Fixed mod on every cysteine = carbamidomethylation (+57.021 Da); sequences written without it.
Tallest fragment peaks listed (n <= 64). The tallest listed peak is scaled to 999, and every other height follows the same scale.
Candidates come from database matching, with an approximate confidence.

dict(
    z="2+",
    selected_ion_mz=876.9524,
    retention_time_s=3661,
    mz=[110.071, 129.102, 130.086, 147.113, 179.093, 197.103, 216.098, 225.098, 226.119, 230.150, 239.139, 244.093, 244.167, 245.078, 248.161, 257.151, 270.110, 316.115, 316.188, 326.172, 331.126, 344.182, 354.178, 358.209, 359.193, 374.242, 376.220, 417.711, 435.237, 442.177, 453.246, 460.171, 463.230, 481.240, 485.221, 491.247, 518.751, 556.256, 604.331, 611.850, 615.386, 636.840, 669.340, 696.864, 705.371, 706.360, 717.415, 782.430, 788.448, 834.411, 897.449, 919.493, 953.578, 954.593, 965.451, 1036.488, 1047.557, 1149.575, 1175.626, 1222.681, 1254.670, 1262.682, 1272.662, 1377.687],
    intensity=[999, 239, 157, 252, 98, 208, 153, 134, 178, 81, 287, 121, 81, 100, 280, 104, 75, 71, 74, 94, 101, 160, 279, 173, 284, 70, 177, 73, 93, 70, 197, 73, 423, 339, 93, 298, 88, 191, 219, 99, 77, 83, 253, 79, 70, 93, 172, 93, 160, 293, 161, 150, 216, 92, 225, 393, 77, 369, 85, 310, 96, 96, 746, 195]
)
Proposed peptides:
1. (ac)-TLSHPQQMALLDQTK (99%)
Elemental formula: C75H125N21O25S; Calculated mass: 1751.8876 Da; Mass error: +1.5 ppm; Share of listed intensity explained: 82%; Bond coverage: 12 of 14; Protein's organism: Homo sapiens
Peaks accounted for: y1+ at 147.113 | y2+ at 248.161 | y3+ at 376.220 | y4+ at 491.247 | y5+ at 604.331 | y6+ at 717.415 | y7+ at 788.448 | y8+ at 919.493 | y9+ at 1047.557 | y11+ at 1272.662 | y11++ at 636.840 | y12++ at 705.371 | b2+ at 257.151 | b3+ at 344.182 | b4+ at 481.240 | b6+ at 706.360 | b7+ at 834.411 | b7++ at 417.711 | b8+ at 965.451 | b9+ at 1036.488 | b9++ at 518.751 | b10+ at 1149.575 | b12+ at 1377.687 | y1-H2O+ at 129.102 | y1-NH3+ at 130.086 | y2-H2O+ at 230.150 | y3-H2O+ at 358.209 | y3-NH3+ at 359.193 | b2-H2O+ at 239.139 | b3-H2O+ at 326.172 | b4-H2O+ at 463.230 | a3+ at 316.188 | a4+ at 453.246 | SH-CO internal at 197.103 | DQ-CO internal at 216.098 | SH internal at 225.098 | PQ internal at 226.119 | DQ internal at 244.093 | PQQ internal at 354.178 | LSHP internal at 435.237 | PQQM internal at 485.221 | PQQMA internal at 556.256 | PQQMAL internal at 669.340 | immonium H at 110.071

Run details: This sample is of Homo sapiens origin. The sample: clinical group: histologically normal; time: adult; material: platelets; extract: SDS-PAGE gel protein fractionation; method: gel fractionation, LTQ Orbitrap Elite; fraction: 01. The proteins were cleaved with trypsin. The spectra were recorded with HCD fragmentation.